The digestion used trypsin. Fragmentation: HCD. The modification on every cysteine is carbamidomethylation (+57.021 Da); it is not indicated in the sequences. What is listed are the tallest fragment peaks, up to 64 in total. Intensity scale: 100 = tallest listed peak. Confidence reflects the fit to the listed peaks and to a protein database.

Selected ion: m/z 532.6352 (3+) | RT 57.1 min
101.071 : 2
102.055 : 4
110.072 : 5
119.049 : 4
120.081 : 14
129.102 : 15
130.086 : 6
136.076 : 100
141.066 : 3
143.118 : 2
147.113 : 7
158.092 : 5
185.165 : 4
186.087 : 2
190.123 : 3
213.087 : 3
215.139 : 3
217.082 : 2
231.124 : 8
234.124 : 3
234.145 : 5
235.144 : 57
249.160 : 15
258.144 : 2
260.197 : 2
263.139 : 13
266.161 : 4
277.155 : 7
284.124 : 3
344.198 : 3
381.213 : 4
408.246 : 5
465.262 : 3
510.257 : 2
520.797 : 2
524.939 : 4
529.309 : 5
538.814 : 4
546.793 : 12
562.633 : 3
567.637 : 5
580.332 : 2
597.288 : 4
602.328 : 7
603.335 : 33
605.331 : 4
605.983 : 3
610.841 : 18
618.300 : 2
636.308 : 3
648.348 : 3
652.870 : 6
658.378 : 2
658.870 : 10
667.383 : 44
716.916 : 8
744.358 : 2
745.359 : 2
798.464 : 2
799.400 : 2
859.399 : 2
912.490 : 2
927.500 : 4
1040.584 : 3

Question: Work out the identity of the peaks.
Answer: 136.076 (immonium Y); 235.144 (a_2); 667.383 (y_10 2+); 610.841 (y_9 2+); 129.102 (y_1-H2O); 249.160 (int. IY-CO); 263.139 (b_2); 658.870 (y_10-NH3 2+); 716.916 (y_11 2+); 147.113 (y_1); 602.328 (y_9-NH3 2+); 277.155 (int. IY); 130.086 (y_1-NH3); 529.309 (y_8 2+); 408.246 (y_6 2+); 102.055 (immonium E); 927.500 (y_7-NH3); 1040.584 (y_8-NH3); 101.071 (immonium Q); 658.378 (y_10-H2O 2+); 520.797 (y_8-NH3 2+); 258.144 (y_2-H2O); 798.464 (y_6-NH3)

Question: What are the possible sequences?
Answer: YVIYIERVQREK (0.99)
Another precursor seems to contribute: KHPDASVNFSEFSK, charge 3, m/z 531.60; its peaks: 234.145 (y_2); 266.161 (b_2); 381.213 (y_3); 510.257 (y_4); 597.288 (y_5); 636.308 (b_6); 744.358 (y_6)